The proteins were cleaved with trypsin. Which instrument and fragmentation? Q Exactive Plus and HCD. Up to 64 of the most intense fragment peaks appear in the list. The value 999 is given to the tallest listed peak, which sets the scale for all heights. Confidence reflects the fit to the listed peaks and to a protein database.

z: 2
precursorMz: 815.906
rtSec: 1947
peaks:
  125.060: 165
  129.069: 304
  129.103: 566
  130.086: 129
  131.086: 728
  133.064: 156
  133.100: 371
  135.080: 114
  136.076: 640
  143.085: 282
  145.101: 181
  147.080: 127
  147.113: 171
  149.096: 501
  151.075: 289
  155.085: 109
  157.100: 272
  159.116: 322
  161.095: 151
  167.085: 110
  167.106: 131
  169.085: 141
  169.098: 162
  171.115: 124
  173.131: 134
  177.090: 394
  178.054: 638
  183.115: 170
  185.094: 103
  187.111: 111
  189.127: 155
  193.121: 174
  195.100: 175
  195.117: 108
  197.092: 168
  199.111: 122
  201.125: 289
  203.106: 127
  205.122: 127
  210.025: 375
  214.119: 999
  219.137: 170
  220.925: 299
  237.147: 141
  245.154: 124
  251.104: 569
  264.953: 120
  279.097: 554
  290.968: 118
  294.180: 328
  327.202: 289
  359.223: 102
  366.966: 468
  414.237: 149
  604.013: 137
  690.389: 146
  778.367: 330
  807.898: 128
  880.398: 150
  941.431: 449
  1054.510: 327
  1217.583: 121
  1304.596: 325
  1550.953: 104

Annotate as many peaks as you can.
147.113  y1 +K
778.367  y7
941.431  y8 +Y
1054.510  y9 +I
1217.583  y10 +Y
1304.596  y11 +S
214.119  b2 +VN
327.202  b3 +I
414.237  b4 +S
690.389  b6 +YI
129.103  y1-H2O
130.086  y1-NH3
197.092  b2-NH3
136.076  Y immonium

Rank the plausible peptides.
VNISYIYNTSNNTK
Confidence: near certain
Not ruled out: nothing close

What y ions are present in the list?
y1, y7, y8, y9, y10 and y11.

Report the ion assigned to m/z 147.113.
The ion y1 accounts for m/z 147.113: the last residue (K), charge 1+.

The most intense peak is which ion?
The ion b2 gives the peak at m/z 214.119; it corresponds to the first 2 residues (VN), charge 1+.

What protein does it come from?
Mitochondrial outer membrane protein porin (porA, Q01501), residues 236 to 249.